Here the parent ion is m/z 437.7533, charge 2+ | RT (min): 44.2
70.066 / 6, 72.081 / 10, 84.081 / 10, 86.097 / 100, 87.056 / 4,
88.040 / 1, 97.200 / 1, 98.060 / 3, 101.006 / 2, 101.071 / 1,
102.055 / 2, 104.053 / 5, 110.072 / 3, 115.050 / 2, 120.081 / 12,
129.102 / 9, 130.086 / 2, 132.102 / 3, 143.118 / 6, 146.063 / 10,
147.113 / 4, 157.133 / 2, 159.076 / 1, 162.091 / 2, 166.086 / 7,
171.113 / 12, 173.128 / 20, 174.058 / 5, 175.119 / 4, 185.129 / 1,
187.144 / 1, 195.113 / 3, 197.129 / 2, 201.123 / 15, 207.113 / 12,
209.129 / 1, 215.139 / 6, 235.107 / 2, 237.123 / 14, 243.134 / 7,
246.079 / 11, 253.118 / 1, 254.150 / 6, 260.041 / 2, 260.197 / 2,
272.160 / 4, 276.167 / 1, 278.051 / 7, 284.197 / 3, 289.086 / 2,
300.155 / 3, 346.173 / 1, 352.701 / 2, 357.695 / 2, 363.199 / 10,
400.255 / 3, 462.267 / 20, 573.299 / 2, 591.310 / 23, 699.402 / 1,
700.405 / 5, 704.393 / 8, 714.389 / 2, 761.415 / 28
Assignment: LGLEVSTR [confident]
Precursor mass error: +0.1 ppm; Bonds covered: 7 of 7; Neutral mass: 873.492 Da; Termini: one end was not made by the enzyme
Marked peaks: 175.119 is y1 +R | 276.167 is y2 +T | 363.199 is y3 +S | 462.267 is y4 +V | 591.310 is y5 +E | 704.393 is y6 +L | 352.701 is y6++ | 761.415 is y7 +G | 171.113 is b2 +LG | 284.197 is b3 +L | 346.173 is y3-NH3 | 573.299 is y5-H2O | 143.118 is a2 | 215.139 is internal LE-CO | 243.134 is internal LE | 300.155 is internal GLE | 72.081 is imm(V) | 86.097 is imm(L/I) | 102.055 is imm(E)

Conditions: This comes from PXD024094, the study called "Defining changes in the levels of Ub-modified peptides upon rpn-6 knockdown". The biological material was derived from Caenorhabditis elegans. Experimental condition: material: whole worms; genotype: wild type; time: day 5 of adulthood; extract: diGly (K-ε-GG) peptide enrichment; treatment: vector RNAi (control). The protease used was trypsin. Which instrument and fragmentation? Q Exactive HF and HCD.